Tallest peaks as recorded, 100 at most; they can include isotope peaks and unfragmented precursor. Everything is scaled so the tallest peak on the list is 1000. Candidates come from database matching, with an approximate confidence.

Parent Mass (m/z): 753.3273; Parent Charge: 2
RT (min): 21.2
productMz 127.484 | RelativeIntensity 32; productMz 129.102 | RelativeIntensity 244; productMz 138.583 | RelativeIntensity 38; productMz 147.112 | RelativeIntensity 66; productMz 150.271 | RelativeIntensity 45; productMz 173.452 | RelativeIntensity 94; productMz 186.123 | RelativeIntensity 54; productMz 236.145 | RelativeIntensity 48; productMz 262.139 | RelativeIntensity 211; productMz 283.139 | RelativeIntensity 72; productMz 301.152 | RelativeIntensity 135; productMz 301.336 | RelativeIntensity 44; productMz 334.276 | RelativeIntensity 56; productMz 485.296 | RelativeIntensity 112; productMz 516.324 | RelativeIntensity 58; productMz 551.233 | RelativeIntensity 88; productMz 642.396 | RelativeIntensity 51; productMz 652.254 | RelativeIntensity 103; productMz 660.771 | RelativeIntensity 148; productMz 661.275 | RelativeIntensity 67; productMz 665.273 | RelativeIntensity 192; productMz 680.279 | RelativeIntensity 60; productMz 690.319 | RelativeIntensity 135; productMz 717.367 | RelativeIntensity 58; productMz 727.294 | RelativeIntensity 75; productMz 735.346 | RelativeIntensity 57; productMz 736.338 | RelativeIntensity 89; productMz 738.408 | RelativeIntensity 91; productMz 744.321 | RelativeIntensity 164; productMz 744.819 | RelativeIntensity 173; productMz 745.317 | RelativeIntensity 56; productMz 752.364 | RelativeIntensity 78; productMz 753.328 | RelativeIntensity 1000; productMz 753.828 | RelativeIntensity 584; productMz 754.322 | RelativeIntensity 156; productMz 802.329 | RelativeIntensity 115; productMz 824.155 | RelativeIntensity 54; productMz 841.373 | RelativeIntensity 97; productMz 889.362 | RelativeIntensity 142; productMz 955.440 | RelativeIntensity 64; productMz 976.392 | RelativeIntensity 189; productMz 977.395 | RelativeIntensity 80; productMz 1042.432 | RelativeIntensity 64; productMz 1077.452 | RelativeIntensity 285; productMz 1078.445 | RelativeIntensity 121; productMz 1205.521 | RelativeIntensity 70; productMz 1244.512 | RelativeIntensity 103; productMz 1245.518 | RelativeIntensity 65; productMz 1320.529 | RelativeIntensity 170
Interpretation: GKDQTSSHNSSDDK, secure
Molecular formula: C57H92N20O28
Monoisotopic mass: 1504.6390 Da
Error: +0.7 ppm
Share of listed intensity explained: 76%
Bonds covered: 10 of 13
Protein: Cytokine-like nuclear factor N-PAC (GLYR1, Q49A26)
Observed mass: 1504.640 Da
Peak labels: 129.102: y1-H2O, 147.112: y1, 186.123: b2, 262.139: y2, 283.139: b3-H2O, 301.152: b3, 551.233: y5, 652.254: y12-NH3^2, 660.771: y12^2, 661.275: y12^2 iso1, 665.273: y6, 680.279: b13^2, 744.321: p-H2O^2, 744.819: p-NH3^2, 745.317: p-NH3^2 iso1, 753.328: p^2, 753.828: p^2 iso1, 802.329: y7, 841.373: b8, 889.362: y8, 955.440: b9, 976.392: y9, 977.395: y9 iso1, 1077.452: y10, 1205.521: y11, 1244.512: b12, 1245.518: b12 iso1, 1320.529: y12

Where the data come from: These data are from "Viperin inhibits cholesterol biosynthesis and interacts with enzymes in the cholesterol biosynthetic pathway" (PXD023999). Source organism: Homo sapiens. The sample: strain: HEK293T; material: cells; genotype: 3x-FLAG-viperin overexpression; treatment: anti-FLAG pull-down; extract: anti-FLAG immunoprecipitation. Proteins were cut into peptides with trypsin. Spectra from Orbitrap Fusion, fragmentation method HCD.